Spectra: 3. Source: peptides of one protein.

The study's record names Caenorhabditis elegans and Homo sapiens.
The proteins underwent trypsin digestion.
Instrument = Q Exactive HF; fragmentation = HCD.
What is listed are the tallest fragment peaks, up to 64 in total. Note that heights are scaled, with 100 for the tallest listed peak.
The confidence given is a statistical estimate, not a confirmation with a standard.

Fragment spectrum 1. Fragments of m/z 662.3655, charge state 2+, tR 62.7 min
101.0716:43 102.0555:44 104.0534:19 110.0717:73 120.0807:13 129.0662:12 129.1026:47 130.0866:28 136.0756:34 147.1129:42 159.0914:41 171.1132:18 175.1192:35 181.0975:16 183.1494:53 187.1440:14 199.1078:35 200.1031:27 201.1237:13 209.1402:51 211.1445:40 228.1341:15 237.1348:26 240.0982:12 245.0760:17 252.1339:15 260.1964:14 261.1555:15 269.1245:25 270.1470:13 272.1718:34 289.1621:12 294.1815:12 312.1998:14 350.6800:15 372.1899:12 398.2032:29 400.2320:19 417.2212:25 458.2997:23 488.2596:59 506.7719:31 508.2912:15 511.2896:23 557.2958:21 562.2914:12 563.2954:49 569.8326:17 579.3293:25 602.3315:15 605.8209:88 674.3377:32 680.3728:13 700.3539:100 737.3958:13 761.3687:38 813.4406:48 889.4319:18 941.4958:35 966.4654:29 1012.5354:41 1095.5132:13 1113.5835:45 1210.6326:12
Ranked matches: {"LPTAQIHYQPR": 0.99}
Labelled peaks: imm. Q (101.0716); imm. H (110.0717); imm. Y (136.0756); internal PT-CO (171.1132); y1 (175.1192); internal PT-H2O (181.0975); a2 (183.1494); internal PT (199.1078); internal AQ (200.1031); b2 (211.1445); internal PTA-H2O (252.1339); internal PTA (270.1470); y2 (272.1718); b3-H2O (294.1815); y5 2+ (350.6800); internal PTAQ (398.2032); y3 (400.2320); y8 2+ (506.7719); b5 (511.2896); y9 2+ (557.2958); y4 (563.2954); y10 2+ (605.8209); y5 (700.3539); y6 (813.4406); y7 (941.4958); y8 (1012.5354); y9 (1113.5835); y10 (1210.6326)

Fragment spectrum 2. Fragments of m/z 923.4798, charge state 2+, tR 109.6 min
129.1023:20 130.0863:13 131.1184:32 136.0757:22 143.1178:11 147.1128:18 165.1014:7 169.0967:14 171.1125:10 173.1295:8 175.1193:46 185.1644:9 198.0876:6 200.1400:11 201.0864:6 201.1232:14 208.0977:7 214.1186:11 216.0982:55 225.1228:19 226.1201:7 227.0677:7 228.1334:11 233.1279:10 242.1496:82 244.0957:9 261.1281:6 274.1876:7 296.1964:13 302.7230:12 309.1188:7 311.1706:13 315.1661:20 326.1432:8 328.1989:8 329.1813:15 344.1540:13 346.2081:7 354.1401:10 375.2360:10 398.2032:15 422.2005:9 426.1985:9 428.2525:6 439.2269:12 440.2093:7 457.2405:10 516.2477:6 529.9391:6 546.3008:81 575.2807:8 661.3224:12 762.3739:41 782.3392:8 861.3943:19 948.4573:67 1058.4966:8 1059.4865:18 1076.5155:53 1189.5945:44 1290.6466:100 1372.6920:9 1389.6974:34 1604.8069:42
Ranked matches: {"LQSQVTLQWTDGNTVR": 0.99}
Labelled peaks: internal VT-CO (173.1295); y1 (175.1193); internal QS-H2O (198.0876); internal QV-CO (200.1400); internal VT (201.1232); internal QS (216.0982); b2-NH3 (225.1228); internal QV (228.1334); b2 (242.1496); y2 (274.1876); b3-H2O (311.1706); internal SQV (315.1661); internal QSQ-H2O (326.1432); b3 (329.1813); internal QSQ (344.1540); y3 (375.2360); b4-H2O (439.2269); b4-NH3 (440.2093); b4 (457.2405); y5 (546.3008); y6 (661.3224); y7 (762.3739); y8 (948.4573); y9-H2O (1058.4966); y9-NH3 (1059.4865); y9 (1076.5155); y10 (1189.5945); y11 (1290.6466); y12-NH3 (1372.6920); y12 (1389.6974); y14 (1604.8069)

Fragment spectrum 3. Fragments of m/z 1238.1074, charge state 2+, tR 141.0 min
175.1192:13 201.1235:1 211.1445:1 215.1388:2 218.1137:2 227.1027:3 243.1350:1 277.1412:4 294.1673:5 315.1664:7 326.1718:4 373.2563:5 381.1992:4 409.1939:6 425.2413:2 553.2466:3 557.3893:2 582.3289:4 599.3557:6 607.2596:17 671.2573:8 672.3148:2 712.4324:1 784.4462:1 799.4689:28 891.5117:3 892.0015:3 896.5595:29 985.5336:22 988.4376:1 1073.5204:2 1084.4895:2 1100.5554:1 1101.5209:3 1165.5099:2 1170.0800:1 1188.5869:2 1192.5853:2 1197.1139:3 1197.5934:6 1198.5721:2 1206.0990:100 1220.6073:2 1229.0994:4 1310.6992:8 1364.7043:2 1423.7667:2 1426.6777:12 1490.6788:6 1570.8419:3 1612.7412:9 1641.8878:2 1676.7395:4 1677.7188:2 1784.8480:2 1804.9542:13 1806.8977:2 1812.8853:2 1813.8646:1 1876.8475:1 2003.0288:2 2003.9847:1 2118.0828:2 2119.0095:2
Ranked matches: {"HRDM[Oxidation]DYAFLPIDADSIPEVVR": 0.99}
Labelled peaks: y1 (175.1192); b2-NH3 (277.1412); b2 (294.1673); internal PID (326.1718); y3 (373.2563); a3 (381.1992); b3 (409.1939); internal PEVV (425.2413); y5-NH3 (582.3289); y5 (599.3557); b5-CH4SO (607.2596); b5 (671.2573); y6 (712.4324); y7 (799.4689); y9 (985.5336); y10 (1100.5554); b19 2+ (1101.5209); b9 (1165.5099); b10-CH4SO (1198.5721); parent-CH4SO 2+ (1206.0990); parent-H2O 2+ (1229.0994); y12 (1310.6992); y13 (1423.7667); b12-CH4SO (1426.6777); b12 (1490.6788); y14 (1570.8419); b14-CH4SO (1612.7412); y15 (1641.8878); b14 (1676.7395); y16 (1804.9542); b16 (1876.8475)

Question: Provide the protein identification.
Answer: Vitellogenin-6 (vit-6, P18948, Caenorhabditis elegans).